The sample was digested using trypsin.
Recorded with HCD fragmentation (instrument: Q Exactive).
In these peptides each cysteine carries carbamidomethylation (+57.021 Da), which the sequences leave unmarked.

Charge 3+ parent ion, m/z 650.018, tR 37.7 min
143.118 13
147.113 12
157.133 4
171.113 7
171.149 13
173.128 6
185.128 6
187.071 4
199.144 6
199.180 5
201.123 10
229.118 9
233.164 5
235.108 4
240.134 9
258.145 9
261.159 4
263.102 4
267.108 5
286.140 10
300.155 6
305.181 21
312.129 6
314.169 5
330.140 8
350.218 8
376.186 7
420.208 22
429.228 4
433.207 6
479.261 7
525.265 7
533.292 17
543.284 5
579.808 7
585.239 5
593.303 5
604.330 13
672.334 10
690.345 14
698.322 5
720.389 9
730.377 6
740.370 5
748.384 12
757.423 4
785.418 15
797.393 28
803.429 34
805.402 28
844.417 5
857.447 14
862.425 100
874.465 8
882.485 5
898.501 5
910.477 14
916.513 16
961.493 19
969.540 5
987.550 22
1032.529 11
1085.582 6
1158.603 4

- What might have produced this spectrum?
  EKGIDFILAVGGGSAIDSAK
Chance of being right: 0.99

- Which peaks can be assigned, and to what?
  y10 862.425
b7 803.429
y9 805.402
y4 420.208
b9 987.550
y3 305.181
y11 961.493
y5 533.292
b8 916.513
b7-H2O 785.418
b6 690.345
internal GI-CO 143.118
y6 604.330
y8 748.384
y1 147.113
y12 1032.529
y2-NH3 201.123
internal GID 286.140
b6-H2O 672.334
internal ID 229.118
b2-H2O 240.134
b2 258.145
internal GI 171.113
internal IDF 376.186
b5-H2O 525.265
y8-H2O 730.377
internal LA 185.128
internal AID 300.155
internal GIDF 433.207
internal FI-CO 233.164
y10-H2O 844.417
b8-H2O 898.501
b9-H2O 969.540
internal DF-CO 235.108
internal FI 261.159
internal LA-CO 157.133
internal DF 263.102
Looks chimeric with: VIHENFGIVEGLMTTVHATTATQK, charge 4, m/z 650.09; its peaks: b3 350.218, b4 479.261, b5 593.303, y7 720.389, b6 740.370, b7 797.393, y8 857.447, b8 910.477, y11 1158.603